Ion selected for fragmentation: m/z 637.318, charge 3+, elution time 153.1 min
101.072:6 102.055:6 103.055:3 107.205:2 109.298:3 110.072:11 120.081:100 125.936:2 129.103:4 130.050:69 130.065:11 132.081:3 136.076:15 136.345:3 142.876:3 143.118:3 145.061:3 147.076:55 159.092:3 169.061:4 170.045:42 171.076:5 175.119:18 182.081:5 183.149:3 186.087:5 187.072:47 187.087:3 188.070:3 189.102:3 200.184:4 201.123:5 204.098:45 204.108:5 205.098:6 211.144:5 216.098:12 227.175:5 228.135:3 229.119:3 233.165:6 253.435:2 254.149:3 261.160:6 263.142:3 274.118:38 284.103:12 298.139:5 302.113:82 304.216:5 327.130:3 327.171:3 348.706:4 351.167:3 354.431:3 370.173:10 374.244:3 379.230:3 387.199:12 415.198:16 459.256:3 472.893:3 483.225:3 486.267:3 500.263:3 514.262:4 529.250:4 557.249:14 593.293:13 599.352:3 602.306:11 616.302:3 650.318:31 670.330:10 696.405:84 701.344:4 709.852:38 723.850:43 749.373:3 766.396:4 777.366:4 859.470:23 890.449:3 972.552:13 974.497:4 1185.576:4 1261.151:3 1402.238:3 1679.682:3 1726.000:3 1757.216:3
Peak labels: 147.076 [y1], 204.098 [y2], 351.167 [y3], 145.061 [b2], 216.098 [b3], 557.249 [b6], 670.330 [b7], 1185.576 [b11], 593.293 [b11++], 650.318 [b12++], 723.850 [b13++], 130.050 [y1-NH3], 186.087 [y2-H2O], 187.072 [y2-NH3], 529.250 [a6], 205.098 [FG internal], 233.165 [LF-CO internal], 261.160 [LF internal], 327.130 [PDN internal], 101.072 [immonium Q], 110.072 [immonium H], 120.081 [immonium F]
Sequences that fit:
  SGAFGHLFRPDNFIFGQ 99%
Modifications: none; Formula: C90H124N24O23; Monoisotopic mass: 1908.9271 Da; Bond coverage: 10 of 16; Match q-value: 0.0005

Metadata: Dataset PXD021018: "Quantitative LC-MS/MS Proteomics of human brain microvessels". Species: Homo sapiens. Experimental condition: material: brain microvessels; extract: tryptic peptides (FASP). The protease used was trypsin. Peptides were fragmented with HCD and the spectra were recorded on Q Exactive HF.